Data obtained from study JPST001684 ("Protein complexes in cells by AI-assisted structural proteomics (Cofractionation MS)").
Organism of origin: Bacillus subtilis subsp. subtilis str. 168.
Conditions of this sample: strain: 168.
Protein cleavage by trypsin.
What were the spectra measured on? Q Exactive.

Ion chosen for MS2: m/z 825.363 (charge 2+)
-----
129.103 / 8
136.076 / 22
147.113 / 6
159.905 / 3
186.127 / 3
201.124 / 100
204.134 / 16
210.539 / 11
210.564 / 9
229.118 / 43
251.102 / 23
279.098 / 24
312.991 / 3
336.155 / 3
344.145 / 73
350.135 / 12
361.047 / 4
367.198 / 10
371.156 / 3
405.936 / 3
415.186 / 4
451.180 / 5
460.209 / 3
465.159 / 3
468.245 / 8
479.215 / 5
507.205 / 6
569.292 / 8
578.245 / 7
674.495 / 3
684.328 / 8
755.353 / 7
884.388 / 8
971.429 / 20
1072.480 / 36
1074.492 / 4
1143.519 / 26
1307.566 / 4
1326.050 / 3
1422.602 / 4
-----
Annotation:
ion	m/z
y1-18	129.10
immonium Y	136.08
y1	147.11
a2	201.12
y2	204.13
b2	229.12
int DY-28	251.10
int DY	279.10
int YAT	336.16
b3	344.15
int DYA	350.14
y3	367.20
int DYAT	451.18
y4	468.25
a4	479.22
b4	507.21
y5	569.29
b5	578.25
y7	755.35
y9	971.43
y10	1072.48
y11	1143.52
Best match: DIDYATSEADTTYGK
Match confidence: secure, 99%
Monoisotopic mass: 1648.7104 Da
Share of listed intensity explained: 85%
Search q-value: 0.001
Neutral mass: 1648.711 Da
Cleavage: one end was not made by the enzyme
Order taken from the database: D1-I2, S7-E8, A9-D10